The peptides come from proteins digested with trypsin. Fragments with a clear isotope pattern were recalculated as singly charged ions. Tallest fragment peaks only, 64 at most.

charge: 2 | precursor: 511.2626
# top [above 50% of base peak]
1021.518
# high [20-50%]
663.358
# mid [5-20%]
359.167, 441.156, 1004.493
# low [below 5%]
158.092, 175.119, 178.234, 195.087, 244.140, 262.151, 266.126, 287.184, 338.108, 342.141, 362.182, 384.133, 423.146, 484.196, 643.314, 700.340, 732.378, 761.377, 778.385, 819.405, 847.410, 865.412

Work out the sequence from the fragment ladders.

Precursor: m/z 511.2626; charge: 2+; neutral mass: 1020.511 Da.

y series from the C-terminal end, starting value H2O + H+ (19.018):
y1 175.119: +156.101 = R
y? 663.358: +488.239 = a stretch that the mass alone does not identify
y? 778.385: +115.027 = maybe D
y? 865.412: +87.027 = S
What remains between the final y ion and the whole peptide (MH+)? 156.11 = R

b series, read from the N-terminus, beginning at a proton (1.007):
b2 244.140: +243.133 = perhaps D + K, or R + S (order unknown)
b3 359.167: +115.027 = maybe D
b? 643.314: +284.147 = perhaps F + H, or Q + R (order unknown)
b? 700.340: +57.026 = G
b? 847.410: +147.070 = F
(MH+ - H2O) less the final b ion: 156.10 = R

From these steps alone: RS{115.027}{284.147}GFR.

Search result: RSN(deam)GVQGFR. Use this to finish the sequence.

The gap of 115.027 is N(deam), calculated 115.027.
The gap of 284.147 is GVQ, calculated 284.148.
The whole peptide comes to 1020.510 Da, against 1020.511 measured.

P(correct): 0.99
Assignments: {"y_1-NH3": 158.09, "y_1": 175.12, "b_2": 244.14, "b_3-NH3": 342.14, "b_3": 359.17, "y_3-NH3": 362.18, "b_6": 643.31, "y_6": 663.36, "b_7": 700.34, "y_7": 778.39, "b_8": 847.41, "y_8": 865.41, "precursor": 1021.52}